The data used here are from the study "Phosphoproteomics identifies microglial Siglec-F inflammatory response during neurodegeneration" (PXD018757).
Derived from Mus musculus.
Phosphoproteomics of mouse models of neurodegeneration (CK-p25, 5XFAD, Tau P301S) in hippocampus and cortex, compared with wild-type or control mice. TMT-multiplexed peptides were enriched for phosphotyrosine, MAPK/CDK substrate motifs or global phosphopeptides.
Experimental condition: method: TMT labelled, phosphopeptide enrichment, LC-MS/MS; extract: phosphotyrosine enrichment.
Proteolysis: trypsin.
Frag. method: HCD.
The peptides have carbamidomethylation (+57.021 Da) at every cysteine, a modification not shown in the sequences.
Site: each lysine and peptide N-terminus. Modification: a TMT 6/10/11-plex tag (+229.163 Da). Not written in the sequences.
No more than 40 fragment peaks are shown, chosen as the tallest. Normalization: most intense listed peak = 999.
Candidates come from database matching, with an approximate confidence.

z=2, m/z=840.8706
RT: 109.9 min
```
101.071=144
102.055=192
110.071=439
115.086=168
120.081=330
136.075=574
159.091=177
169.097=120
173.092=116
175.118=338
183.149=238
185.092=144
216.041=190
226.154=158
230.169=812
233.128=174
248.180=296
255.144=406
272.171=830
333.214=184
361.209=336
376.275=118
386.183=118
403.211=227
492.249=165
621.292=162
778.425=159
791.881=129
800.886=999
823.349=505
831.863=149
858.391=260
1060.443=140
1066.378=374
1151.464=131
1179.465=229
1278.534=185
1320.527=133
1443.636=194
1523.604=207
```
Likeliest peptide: MMESDY(ph)IVMPR
Confidence in the match: high
Not ruled out: none in contention
Theoretical neutral mass: 1679.7325 Da
Precursor error: -3.5 ppm
Share of listed intensity explained: 62%
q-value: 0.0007
Observed mass: 1679.727 Da
Residues the ladder does not order: S4-D5
Annotation:
175.118	y1
272.171	y2
403.211	y3
858.391	y6
1060.443	y8
1320.527	y10
361.209	b1
492.249	b2
621.292	b3
823.349	b5
1066.378	b6
1179.465	b7
1278.534	b8
255.144	y2-NH3
386.183	y3-NH3
333.214	a1
1151.464	a7
791.881	precursor-H3PO4++
831.863	precursor-H2O++
102.055	Imm-E
136.075	Imm-Y
216.041	Imm-Y(ph)
230.169	whole tag